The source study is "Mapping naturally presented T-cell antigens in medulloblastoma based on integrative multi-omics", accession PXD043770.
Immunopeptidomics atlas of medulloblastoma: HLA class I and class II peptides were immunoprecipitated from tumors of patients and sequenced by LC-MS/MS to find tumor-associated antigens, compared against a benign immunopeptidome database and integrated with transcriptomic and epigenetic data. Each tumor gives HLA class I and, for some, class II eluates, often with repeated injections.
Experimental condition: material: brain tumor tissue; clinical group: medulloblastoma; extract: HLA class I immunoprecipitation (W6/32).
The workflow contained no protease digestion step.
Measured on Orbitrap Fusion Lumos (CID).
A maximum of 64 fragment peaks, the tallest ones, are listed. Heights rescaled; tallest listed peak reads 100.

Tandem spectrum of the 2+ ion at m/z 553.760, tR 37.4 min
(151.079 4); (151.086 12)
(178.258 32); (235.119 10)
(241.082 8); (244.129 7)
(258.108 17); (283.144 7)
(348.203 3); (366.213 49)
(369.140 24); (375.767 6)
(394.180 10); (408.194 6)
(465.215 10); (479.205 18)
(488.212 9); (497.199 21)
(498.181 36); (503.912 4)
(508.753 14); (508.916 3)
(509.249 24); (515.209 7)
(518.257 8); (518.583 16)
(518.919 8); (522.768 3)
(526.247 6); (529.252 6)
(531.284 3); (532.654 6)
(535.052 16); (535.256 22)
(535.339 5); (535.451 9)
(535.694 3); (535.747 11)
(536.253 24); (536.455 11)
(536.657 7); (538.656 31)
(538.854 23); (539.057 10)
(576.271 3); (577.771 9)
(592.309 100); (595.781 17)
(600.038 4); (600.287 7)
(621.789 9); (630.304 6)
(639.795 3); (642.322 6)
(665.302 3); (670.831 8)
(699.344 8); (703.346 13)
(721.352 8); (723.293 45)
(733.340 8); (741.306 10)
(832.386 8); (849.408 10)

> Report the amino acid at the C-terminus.
The residue is leucine or isoleucine (L/I).

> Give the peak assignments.
366.213: y3 +PHL, 592.309: y5 +PE, 721.352: y6 +E, 849.408: y7 +Q, 258.108: b2 +QE, 515.209: b4 +QE, 741.306: b6 +PE, 488.212: b8++ +PH, 348.203: y3-H2O, 703.346: y6-H2O, 832.386: y7-NH3, 241.082: b2-NH3, 369.140: b3-NH3, 497.199: b4-H2O, 498.181: b4-NH3, 723.293: b6-H2O, 479.205: b8-H2O++, 235.119: int(PH)

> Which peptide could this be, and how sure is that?
QEQEPEPHL - 99%

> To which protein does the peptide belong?
Drebrin (DBN1, Q16643), residues 571 to 579.

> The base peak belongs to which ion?
The signal at m/z 592.309 is annotated y5: the last 5 residues (PEPHL), charge 1+.

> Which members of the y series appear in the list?
y3, y5, y6 and y7.

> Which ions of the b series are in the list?
b2, b4, b6 and b8.